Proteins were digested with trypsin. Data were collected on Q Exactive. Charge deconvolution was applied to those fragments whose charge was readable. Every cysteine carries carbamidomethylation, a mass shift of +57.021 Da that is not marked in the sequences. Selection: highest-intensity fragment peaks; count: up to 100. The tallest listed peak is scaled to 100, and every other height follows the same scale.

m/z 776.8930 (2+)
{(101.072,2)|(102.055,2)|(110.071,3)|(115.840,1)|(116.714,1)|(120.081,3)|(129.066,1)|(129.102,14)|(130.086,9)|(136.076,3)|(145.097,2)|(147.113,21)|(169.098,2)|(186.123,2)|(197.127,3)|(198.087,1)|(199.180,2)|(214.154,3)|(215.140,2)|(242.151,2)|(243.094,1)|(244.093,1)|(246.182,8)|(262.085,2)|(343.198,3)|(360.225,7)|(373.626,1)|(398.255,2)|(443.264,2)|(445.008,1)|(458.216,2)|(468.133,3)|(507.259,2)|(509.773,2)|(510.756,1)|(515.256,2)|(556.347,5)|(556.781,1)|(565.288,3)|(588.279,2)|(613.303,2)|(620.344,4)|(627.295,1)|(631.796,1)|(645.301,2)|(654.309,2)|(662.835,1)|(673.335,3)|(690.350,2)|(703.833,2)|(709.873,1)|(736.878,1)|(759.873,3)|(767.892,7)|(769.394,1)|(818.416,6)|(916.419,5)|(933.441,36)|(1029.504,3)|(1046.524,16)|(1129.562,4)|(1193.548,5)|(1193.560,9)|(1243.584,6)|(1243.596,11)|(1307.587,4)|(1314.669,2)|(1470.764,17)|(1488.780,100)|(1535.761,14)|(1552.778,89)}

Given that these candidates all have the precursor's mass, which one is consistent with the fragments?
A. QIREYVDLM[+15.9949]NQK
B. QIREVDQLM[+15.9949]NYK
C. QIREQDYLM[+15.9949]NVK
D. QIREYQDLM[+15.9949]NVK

D = QIREYQDLM[+15.9949]NVK. Tally of matched b and y ions: 5 for A, 7 for B, 13 for C and 15 for D.

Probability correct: 99%
Fragment assignments: 101.07 a1, 102.06 imm(E), 129.10 y1-H2O, 130.09 y1-NH3, 136.08 imm(Y), 147.11 y1, 214.15 a2, 242.15 b2, 246.18 y2, 343.20 y3-NH3, 360.23 y3, 398.26 b3, 443.26 y4-CH4SO, 458.22 b7-H2O++, 507.26 y4, 515.26 b8-NH3++, 556.35 y5-CH4SO, 588.28 b9-H2O++, 620.34 y5, 645.30 b10-H2O++, 654.31 b10++, 673.34 b5-NH3, 690.35 b5, 703.83 b11++, 767.89 parent-H2O++, 818.42 b6, 916.42 b7-NH3, 933.44 b7, 1029.50 b8-NH3, 1046.52 b8, 1129.56 b9-CH4SO, 1193.56 b9, 1307.59 b10, 1552.78 parent